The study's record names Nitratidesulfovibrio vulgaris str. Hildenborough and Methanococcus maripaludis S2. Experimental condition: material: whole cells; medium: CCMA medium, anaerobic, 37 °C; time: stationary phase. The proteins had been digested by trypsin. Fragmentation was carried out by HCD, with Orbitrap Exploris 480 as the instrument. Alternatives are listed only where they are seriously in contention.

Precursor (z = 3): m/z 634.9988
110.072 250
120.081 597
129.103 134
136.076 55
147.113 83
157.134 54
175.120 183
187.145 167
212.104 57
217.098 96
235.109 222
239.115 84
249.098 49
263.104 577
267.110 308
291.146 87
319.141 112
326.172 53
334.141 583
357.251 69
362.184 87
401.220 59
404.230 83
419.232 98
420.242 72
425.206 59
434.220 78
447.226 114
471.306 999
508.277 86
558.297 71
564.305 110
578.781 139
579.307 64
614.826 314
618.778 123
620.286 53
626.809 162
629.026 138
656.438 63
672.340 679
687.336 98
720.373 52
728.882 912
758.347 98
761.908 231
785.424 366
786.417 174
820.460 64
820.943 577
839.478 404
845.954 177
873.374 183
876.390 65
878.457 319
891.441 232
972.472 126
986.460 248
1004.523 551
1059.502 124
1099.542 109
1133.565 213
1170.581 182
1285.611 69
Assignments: {"y1 +R": 175.120, "y4 +PAK": 471.306, "y10(2+)": 579.307, "y11(2+) +A": 614.826, "y12(2+) +D": 672.340, "y13(2+) +I": 728.882, "y14(2+) +L": 785.424, "y15(2+) +A": 820.943, "y16(2+) +D": 878.457, "b2 +FD": 263.104, "b3 +A": 334.141, "b4 +L": 447.226, "y13-NH3(2+)": 720.373, "a2": 235.109, "a4": 419.232, "immonium F": 120.081}
Best hit: FDALIDAANRETDPAKR
Probability correct: 0.99
Runners-up: nothing close
Mods: none | Theoretical neutral mass: 1901.9595 Da | Precursor error: +7.9 ppm | Bond coverage: 9 of 16 | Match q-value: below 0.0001 | Organism: Nitratidesulfovibrio vulgaris | Precursor neutral mass: 1901.975 Da | Residues whose order the peaks leave open: A8-D13, P14-K16
Likely also present: NPSGEVEYTFK [z=2] - y1 147.113, b2 212.104, y4 558.297, y5 687.336, y8 972.472, y9 1059.502